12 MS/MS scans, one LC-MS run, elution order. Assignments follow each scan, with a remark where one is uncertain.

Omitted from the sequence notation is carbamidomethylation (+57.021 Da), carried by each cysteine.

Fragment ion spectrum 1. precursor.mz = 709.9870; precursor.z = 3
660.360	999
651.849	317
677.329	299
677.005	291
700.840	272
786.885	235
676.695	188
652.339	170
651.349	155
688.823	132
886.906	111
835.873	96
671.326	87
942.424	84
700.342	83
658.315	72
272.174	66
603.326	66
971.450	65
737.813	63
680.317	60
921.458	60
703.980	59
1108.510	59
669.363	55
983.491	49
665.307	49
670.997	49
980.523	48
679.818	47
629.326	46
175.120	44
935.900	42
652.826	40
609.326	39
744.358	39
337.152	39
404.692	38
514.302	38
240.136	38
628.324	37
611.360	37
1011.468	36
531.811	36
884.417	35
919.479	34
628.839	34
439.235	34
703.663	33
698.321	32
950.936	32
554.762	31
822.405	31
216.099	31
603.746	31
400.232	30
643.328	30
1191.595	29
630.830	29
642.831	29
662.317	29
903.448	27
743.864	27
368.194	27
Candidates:
1. KQGGGDHQIHSAS(ph)DDEIPR as its M+1 isotope	0.65
2. KQGGGDHQIHS(ph)ASDDEIPR as its M+1 isotope	0.30
Marked peaks for the leading candidate:
m/z 175.120: y1
m/z 240.136: b2-NH3
m/z 272.174: y2
m/z 404.692: b8^2
m/z 514.302: y4
m/z 554.762: y10-H3PO4^2
m/z 603.746: y10^2
m/z 629.326: y5
m/z 680.317: b7
m/z 703.980: prec-NH3^3
m/z 743.864: y13-H3PO4^2
m/z 744.358: y6
m/z 884.417: y8-H3PO4
m/z 886.906: y17-H3PO4^2
m/z 903.448: b9-H2O
m/z 921.458: b9
m/z 935.900: y17^2
m/z 950.936: y18-H3PO4^2
m/z 971.450: y9-H3PO4
m/z 1108.510: y10-H3PO4

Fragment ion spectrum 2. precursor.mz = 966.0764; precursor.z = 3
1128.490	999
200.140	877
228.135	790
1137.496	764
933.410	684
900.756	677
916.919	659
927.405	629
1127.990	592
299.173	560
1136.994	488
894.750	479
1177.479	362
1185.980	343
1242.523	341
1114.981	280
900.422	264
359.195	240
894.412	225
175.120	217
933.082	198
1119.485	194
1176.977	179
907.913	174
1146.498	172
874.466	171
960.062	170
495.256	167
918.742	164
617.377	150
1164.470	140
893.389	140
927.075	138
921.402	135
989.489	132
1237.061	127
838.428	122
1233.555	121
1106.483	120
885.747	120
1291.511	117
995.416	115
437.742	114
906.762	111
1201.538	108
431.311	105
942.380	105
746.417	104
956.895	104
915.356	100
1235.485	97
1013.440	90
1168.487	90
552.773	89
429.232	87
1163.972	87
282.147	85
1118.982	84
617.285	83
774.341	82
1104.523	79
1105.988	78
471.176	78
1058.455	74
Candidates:
1. NLAKPGVTS(ph)TS(ph)DSEDEDDQEGEKKR as its M+1 isotope	0.15
2. NLAKPGVTSTS(ph)DS(ph)EDEDDQEGEKKR as its M+1 isotope	0.15
3. NLAKPGVT(ph)S(ph)TSDSEDEDDQEGEKKR as its M+1 isotope	0.10
4. NLAKPGVTS(ph)TSDS(ph)EDEDDQEGEKKR as its M+1 isotope	0.10
Marked peaks for the leading candidate:
m/z 175.120: y1
m/z 200.140: a2
m/z 228.135: b2
m/z 282.147: b3-NH3
m/z 299.173: b3
m/z 429.232: y7-NH3^2
m/z 431.311: y3
m/z 437.742: y7^2
m/z 495.256: y8^2
m/z 552.773: y9^2
m/z 617.285: y10^2
m/z 617.377: y5
m/z 746.417: y6
m/z 774.341: y13-NH3^2
m/z 874.466: y7
m/z 915.356: y15-NH3^2
m/z 933.082: prec-H3PO4^3
m/z 933.410: prec-H3PO4^3 iso1
m/z 960.062: prec-NH3^3
m/z 1104.523: y9
m/z 1185.980: y21-H3PO4^2

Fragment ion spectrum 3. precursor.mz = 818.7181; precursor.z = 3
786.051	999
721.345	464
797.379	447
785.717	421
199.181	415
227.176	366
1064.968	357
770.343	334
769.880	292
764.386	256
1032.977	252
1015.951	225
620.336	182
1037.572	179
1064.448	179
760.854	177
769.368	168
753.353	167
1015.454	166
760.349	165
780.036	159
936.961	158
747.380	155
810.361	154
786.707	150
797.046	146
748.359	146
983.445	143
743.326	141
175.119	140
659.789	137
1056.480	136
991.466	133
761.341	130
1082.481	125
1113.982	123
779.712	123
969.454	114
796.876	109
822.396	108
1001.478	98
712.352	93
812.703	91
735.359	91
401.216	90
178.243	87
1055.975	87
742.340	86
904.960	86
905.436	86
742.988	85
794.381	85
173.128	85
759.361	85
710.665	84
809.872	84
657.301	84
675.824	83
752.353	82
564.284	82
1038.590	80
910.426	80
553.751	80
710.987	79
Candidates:
1. ILVSSSRPQS(ph)PDHM(ox)SDASISSR as its M+1 isotope	0.55
2. ILVSSS(ph)RPQSPDHM(ox)SDASISSR as its M+1 isotope	0.15
3. ILVSS(ph)SRPQSPDHM(ox)SDASISSR as its M+1 isotope	0.10
4. ILVS(ph)SSRPQSPDHM(ox)SDASISSR as its M+1 isotope	0.10
Marked peaks for the leading candidate:
m/z 175.119: y1
m/z 199.181: a2
m/z 227.176: b2
m/z 553.751: y10^2
m/z 620.336: y6
m/z 659.789: y12^2
m/z 735.359: y7
m/z 742.988: y20^3
m/z 743.326: y20^3 iso1
m/z 785.717: prec-H3PO4^3
m/z 786.051: prec-H3PO4^3 iso1
m/z 797.046: prec-CH4SO^3
m/z 797.379: prec-CH4SO^3 iso1
m/z 812.703: prec-NH3^3
m/z 822.396: y8
m/z 905.436: y9-CH4SO
m/z 1015.454: y19-H3PO4^2
m/z 1015.951: y19-H3PO4^2 iso1
m/z 1037.572: b10-H3PO4
m/z 1064.448: y19^2
m/z 1113.982: y20^2

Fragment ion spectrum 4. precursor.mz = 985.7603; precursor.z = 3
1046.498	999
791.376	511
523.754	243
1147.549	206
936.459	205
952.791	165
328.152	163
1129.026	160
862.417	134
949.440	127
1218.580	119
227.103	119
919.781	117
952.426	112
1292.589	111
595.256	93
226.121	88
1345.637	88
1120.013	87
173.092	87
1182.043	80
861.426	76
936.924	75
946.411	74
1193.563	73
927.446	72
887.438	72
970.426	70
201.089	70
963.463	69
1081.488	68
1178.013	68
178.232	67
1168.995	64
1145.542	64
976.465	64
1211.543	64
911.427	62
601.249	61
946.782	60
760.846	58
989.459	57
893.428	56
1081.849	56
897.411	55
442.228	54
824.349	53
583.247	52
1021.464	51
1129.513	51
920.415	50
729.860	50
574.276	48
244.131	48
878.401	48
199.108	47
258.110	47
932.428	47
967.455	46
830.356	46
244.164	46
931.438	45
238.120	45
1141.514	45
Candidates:
1. GSEPETPS(ph)EKVEGSN(deam)GAATPSAPVCGSGSK	0.90
Formula: C116H188N33O53PS | Explained intensity: 56%
Marked peaks:
m/z 173.092: AT internal
m/z 199.108: TP internal
m/z 226.121: AAT-H2O internal
m/z 227.103: EP internal
m/z 244.131: AAT internal
m/z 328.152: PET internal
m/z 523.754: y11^2
m/z 574.276: y12^2
m/z 583.247: b6-H2O
m/z 595.256: y6
m/z 601.249: b6
m/z 791.376: y8
m/z 862.417: y9
m/z 931.438: y10-H2O
m/z 932.428: y10-NH3
m/z 949.440: y10
m/z 1046.498: y11
m/z 1129.026: y24-H3PO4^2
m/z 1147.549: y12
m/z 1168.995: y24-H2O^2
m/z 1178.013: y24^2
m/z 1218.580: y13
m/z 1292.589: y27-H3PO4^2

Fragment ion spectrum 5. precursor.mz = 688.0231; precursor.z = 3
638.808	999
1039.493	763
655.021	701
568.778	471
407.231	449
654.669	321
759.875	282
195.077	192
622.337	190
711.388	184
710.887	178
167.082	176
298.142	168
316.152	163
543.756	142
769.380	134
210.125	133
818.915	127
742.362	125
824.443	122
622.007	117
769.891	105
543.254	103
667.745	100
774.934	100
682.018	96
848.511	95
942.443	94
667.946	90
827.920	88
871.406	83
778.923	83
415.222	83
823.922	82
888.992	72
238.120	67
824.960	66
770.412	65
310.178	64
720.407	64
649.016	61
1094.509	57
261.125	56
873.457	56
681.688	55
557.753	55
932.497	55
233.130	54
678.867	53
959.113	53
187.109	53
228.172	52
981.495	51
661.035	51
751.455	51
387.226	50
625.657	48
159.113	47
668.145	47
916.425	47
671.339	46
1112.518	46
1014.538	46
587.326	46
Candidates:
1. VSEVKPTYRNS(ph)ITVPYK as its M+1 isotope	0.70
2. VSEVKPT(ph)YRNSITVPYK as its M+1 isotope	0.25
Marked peaks for the leading candidate:
m/z 159.113: a2
m/z 187.109: b2
m/z 298.142: b3-H2O
m/z 310.178: y2
m/z 316.152: b3
m/z 387.226: a4
m/z 407.231: y3
m/z 415.222: b4
m/z 625.657: y15^3
m/z 654.669: y16^3
m/z 678.867: b12-H3PO4^2
m/z 681.688: prec-H2O^3
m/z 682.018: prec-NH3^3
m/z 710.887: y12-H3PO4^2
m/z 711.388: y12-H3PO4^2 iso1
m/z 759.875: y12^2
m/z 769.380: b13-H2O^2
m/z 774.934: y13-H3PO4^2
m/z 778.923: b14-H3PO4^2
m/z 818.915: b14-H2O^2
m/z 823.922: y13^2
m/z 827.920: b14^2
m/z 873.457: y14^2
m/z 888.992: y15-H3PO4^2
m/z 981.495: y16^2

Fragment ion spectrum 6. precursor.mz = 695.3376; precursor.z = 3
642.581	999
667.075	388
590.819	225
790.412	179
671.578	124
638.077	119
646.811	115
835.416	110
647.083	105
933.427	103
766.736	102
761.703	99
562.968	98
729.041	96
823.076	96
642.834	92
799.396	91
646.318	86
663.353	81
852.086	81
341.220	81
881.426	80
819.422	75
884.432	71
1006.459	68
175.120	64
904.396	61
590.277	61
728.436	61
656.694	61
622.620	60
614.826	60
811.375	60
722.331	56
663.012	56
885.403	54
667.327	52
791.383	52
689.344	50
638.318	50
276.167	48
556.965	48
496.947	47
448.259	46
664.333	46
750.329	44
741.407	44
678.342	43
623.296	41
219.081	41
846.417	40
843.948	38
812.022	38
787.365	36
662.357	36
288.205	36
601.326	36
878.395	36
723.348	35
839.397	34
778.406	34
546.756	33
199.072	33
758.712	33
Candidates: unidentified

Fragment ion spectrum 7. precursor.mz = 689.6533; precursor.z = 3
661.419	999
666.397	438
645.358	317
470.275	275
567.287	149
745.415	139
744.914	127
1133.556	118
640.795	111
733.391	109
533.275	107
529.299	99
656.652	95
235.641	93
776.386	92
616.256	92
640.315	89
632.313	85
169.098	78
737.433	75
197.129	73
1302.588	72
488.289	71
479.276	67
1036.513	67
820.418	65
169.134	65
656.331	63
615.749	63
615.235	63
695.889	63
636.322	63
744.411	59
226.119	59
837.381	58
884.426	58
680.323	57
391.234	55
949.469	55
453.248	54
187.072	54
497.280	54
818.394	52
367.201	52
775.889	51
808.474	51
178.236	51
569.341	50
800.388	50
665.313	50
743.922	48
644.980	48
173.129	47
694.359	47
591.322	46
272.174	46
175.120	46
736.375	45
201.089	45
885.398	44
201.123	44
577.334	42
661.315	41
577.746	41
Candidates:
1. SSPPLS(ph)PSTPSESPTFSPGK	0.30
2. SS(ph)PPLSPSTPSESPTFSPGK	0.15
3. S(ph)SPPLSPSTPSESPTFSPGK	0.10
4. SSPPLSPST(ph)PSESPTFSPGK	0.05
Marked peaks for the leading candidate:
m/z 367.201: y7^2
m/z 567.287: y11^2
m/z 661.315: y13^2
m/z 733.391: y7
m/z 820.418: y8
m/z 949.469: y9
m/z 1036.513: y10
m/z 1133.556: y11

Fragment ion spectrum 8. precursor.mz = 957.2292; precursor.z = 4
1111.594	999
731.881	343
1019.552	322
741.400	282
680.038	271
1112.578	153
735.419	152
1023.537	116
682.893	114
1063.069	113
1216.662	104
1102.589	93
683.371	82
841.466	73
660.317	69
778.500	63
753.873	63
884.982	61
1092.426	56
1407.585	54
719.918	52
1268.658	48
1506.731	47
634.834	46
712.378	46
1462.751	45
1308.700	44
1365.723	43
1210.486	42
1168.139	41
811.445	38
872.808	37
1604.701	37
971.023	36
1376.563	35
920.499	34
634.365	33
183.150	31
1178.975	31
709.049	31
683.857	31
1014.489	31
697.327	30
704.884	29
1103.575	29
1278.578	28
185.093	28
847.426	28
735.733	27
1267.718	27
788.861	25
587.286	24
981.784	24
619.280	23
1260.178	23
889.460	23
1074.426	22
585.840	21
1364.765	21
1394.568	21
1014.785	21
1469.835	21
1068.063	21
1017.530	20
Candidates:
1. IAKT(ph)PSPPEEPS(ph)PLPSPTASPN(deam)HTLAPASPAPVRPR	0.60
Marked peaks:
m/z 185.093: PS internal
m/z 660.317: b6-H2O
m/z 680.038: y20^3
m/z 697.327: b13-H3PO4^2
m/z 709.049: y21^3
m/z 735.419: y14^2
m/z 741.400: y22^3
m/z 753.873: b14-H3PO4^2
m/z 811.445: y24^3
m/z 841.466: y16^2
m/z 884.982: y17^2
m/z 920.499: y18^2
m/z 971.023: y19^2
m/z 1019.552: y20^2
m/z 1063.069: y21^2
m/z 1102.589: y22-H2O^2
m/z 1111.594: y22^2
m/z 1168.139: y23^2
m/z 1216.662: y24^2
m/z 1376.563: b12-H2O
m/z 1394.568: b12
m/z 1469.835: y14
m/z 1506.731: b14-H3PO4
m/z 1604.701: b14

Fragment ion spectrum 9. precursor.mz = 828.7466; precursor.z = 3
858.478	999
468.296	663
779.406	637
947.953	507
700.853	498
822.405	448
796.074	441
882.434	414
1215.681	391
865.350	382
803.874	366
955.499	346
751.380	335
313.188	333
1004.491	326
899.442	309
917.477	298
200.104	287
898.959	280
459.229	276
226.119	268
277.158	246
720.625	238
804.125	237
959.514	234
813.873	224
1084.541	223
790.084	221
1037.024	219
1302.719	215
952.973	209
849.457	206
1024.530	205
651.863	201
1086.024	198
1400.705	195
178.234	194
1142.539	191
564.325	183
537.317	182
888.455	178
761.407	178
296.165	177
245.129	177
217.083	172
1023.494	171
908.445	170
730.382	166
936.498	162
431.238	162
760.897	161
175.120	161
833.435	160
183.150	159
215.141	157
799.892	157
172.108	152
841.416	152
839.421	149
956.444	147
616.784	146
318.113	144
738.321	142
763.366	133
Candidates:
1. QALYLMFDTPQESPVKS(ph)PPVR as its M+1 isotope	0.98
Formula: C109H172N27O35PS | Explained intensity: 46%
Marked peaks:
m/z 172.108: a2
m/z 175.120: y1
m/z 200.104: b2
m/z 217.083: DT internal
m/z 226.119: PQ internal
m/z 277.158: LY internal
m/z 296.165: b3-NH3
m/z 313.188: b3
m/z 459.229: b4-NH3
m/z 468.296: y4
m/z 537.317: y5-H3PO4
m/z 651.863: y12-H3PO4^2
m/z 700.853: y12^2
m/z 751.380: y13^2
m/z 799.892: y14-H2O^2
m/z 822.405: prec-H2O^3
m/z 833.435: y15-H3PO4^2
m/z 882.434: y15^2
m/z 898.959: y16-H3PO4^2
m/z 947.953: y16^2
m/z 955.499: y17-H3PO4^2
m/z 959.514: y8
m/z 1004.491: y17^2
m/z 1037.024: y18-H3PO4^2
m/z 1086.024: y18^2
m/z 1302.719: y12-H3PO4
m/z 1400.705: y12

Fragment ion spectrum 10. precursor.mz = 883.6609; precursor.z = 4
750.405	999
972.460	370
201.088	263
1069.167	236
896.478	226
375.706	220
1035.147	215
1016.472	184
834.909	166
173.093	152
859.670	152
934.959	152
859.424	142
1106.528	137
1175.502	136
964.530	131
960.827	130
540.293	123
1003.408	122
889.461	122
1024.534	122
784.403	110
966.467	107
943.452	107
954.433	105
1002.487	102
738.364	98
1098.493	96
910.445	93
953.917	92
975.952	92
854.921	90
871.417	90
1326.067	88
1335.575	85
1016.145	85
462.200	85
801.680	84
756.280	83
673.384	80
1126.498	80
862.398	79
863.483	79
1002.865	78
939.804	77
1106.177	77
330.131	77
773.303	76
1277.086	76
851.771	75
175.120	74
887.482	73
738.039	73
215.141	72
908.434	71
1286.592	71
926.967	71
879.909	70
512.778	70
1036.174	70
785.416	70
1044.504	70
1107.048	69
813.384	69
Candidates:
1. SPWGKLDPYDSSEDDKEY(ph)VGFATLPNQVHR as its M+1 isotope	0.20
2. SPWGKLDPYDS(ph)SEDDKEYVGFATLPNQVHR as its M+1 isotope	0.10
3. SPWGKLDPYDSS(ph)EDDKEYVGFATLPNQVHR as its M+1 isotope	0.10
4. SPWGKLDPY(ph)DSSEDDKEYVGFATLPNQVHR as its M+1 isotope	0.10
Marked peaks for the leading candidate:
m/z 175.120: y1
m/z 375.706: y6^2
m/z 750.405: y6
m/z 784.403: b7
m/z 863.483: y7
m/z 964.530: y8
m/z 1035.147: y26^3
m/z 1326.067: b23-NH3^2

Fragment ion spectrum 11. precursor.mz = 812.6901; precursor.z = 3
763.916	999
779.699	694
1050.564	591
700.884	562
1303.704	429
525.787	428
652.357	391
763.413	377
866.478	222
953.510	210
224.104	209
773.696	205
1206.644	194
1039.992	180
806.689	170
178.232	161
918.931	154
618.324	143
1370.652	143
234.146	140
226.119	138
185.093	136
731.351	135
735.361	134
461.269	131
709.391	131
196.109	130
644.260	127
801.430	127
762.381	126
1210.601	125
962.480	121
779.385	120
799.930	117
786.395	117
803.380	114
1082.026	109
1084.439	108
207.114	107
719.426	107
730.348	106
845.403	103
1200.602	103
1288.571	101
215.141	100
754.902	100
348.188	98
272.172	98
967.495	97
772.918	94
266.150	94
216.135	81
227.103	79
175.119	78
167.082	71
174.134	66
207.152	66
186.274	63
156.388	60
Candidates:
1. FSEHFS(ph)IHCCPPFTFLNSK as its M+1 isotope	0.95
Formula: C108H152N27O32PS2 | Explained intensity: 31%
Marked peaks:
m/z 207.114: a2
m/z 216.135: y2-H2O
m/z 234.146: y2
m/z 348.188: y3
m/z 461.269: y4
m/z 525.787: y9^2
m/z 644.260: b10-H3PO4^2
m/z 709.391: y6
m/z 779.699: prec-H3PO4^3
m/z 806.689: prec-NH3^3
m/z 845.403: y14-H3PO4^2
m/z 918.931: y15-H3PO4^2
m/z 953.510: y8
m/z 1050.564: y9
m/z 1210.601: y10

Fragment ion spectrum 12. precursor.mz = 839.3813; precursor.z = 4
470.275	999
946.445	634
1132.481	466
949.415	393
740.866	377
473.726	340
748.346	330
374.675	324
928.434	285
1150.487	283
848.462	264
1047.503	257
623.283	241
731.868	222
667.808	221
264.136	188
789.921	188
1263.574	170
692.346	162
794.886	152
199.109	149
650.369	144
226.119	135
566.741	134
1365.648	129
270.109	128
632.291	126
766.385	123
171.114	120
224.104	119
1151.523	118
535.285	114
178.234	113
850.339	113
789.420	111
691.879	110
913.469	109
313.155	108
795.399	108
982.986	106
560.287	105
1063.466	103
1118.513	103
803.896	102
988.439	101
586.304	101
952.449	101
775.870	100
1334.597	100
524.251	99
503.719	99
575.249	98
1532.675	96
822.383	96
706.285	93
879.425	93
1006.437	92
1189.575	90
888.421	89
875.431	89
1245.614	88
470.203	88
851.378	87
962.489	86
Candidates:
1. SPGAFDMSGVGGSLAESVGS(ph)PPPAATPTPT(ph)PPTR as its M+1 isotope	0.85
2. SPGAFDMSGVGGSLAES(ph)VGSPPPAATPTPT(ph)PPTR as its M+1 isotope	0.15
Formula: C138H219N37O54P2S | Explained intensity: 69%
Marked peaks for the leading candidate:
m/z 171.114: TP-CO internal
m/z 199.109: TP internal
m/z 224.104: b3-H2O
m/z 226.119: PGA internal
m/z 313.155: b4
m/z 374.675: y6^2
m/z 470.275: y4
m/z 473.726: y8^2
m/z 524.251: y9^2
m/z 575.249: b6
m/z 650.369: y6-H3PO4
m/z 691.879: y14-H3PO4^2
m/z 692.346: y13^2
m/z 706.285: b7
m/z 731.868: y14-H2O^2
m/z 740.866: y14^2
m/z 748.346: y6
m/z 803.896: y16-H3PO4^2
m/z 848.462: y8-H3PO4
m/z 850.339: b9
m/z 928.434: y8-H2O
m/z 946.445: y8
m/z 949.415: b10
m/z 988.439: b11-H2O
m/z 1006.437: b11
m/z 1047.503: y9
m/z 1063.466: b12
m/z 1118.513: y10
m/z 1132.481: b13-H2O
m/z 1150.487: b13
m/z 1189.575: y11
m/z 1263.574: b14
m/z 1334.597: b15
m/z 1365.648: y13-H2O
m/z 1532.675: b17-H2O

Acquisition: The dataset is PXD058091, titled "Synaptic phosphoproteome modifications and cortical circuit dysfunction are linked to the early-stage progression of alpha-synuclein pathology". The origin of the sample is Mus musculus. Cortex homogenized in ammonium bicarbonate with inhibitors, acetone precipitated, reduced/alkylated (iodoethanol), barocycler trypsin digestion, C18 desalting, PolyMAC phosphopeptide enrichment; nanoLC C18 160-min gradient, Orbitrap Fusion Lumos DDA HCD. Cleavage enzyme: trypsin. Setup: Orbitrap Fusion Lumos, HCD.